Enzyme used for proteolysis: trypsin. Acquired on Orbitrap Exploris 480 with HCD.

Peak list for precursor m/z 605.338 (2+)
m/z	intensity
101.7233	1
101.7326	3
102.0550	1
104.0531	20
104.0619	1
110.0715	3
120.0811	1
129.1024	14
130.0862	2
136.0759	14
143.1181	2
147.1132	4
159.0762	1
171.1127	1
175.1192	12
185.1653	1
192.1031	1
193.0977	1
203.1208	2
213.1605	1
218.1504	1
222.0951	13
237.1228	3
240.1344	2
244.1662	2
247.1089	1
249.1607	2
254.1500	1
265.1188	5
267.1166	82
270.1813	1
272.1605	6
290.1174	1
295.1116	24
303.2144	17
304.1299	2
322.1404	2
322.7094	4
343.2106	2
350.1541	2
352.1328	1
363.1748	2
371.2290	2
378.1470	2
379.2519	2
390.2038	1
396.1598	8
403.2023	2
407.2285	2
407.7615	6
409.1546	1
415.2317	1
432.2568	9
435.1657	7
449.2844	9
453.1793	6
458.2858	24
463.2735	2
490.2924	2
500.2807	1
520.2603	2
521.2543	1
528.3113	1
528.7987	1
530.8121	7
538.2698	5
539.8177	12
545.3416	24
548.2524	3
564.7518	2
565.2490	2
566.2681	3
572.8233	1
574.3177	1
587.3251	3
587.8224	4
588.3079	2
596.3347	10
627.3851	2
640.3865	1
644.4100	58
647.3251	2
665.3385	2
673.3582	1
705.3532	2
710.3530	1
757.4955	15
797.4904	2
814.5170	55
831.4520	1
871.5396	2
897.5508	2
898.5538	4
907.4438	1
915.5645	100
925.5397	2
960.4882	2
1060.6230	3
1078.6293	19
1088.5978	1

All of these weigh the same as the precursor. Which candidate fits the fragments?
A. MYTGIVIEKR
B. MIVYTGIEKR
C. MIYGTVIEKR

Answer: A, MYTGIVIEKR. The counts of b and y ions that match are 19 for A, 8 for B and 11 for C.

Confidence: high, 99%
Explained peaks: {"102.0550": "immonium E", "104.0531": "immonium M", "136.0759": "immonium Y", "143.1181": "int GI-CO", "159.0762": "int TG", "171.1127": "int GI", "175.1192": "y1", "185.1653": "int IV-CO", "213.1605": "int IV", "237.1228": "int YT-CO", "247.1089": "int YT-H2O", "254.1500": "int TGI-H2O", "265.1188": "int YT", "267.1166": "a2", "270.1813": "int GIV", "272.1605": "int TGI", "295.1116": "b2", "303.2144": "y2", "304.1299": "int YTG-H2O", "322.1404": "int YTG", "322.7094": "y5++", "371.2290": "int IEK", "378.1470": "b3-H2O", "379.2519": "y6++", "396.1598": "b3", "407.7615": "y7++", "415.2317": "y3-NH3", "432.2568": "y3", "449.2844": "y8-H2O++", "453.1793": "b4", "458.2858": "y8++", "528.3113": "y4-NH3", "530.8121": "y9-H2O++", "538.2698": "a5", "539.8177": "y9++", "545.3416": "y4", "548.2524": "b5-H2O", "566.2681": "b5", "596.3347": "precursor-H2O++", "627.3851": "y5-NH3", "644.4100": "y5", "647.3251": "b6-H2O", "665.3385": "b6", "757.4955": "y6", "797.4904": "y7-NH3", "814.5170": "y7", "897.5508": "y8-H2O", "915.5645": "y8", "1060.6230": "y9-H2O", "1078.6293": "y9"}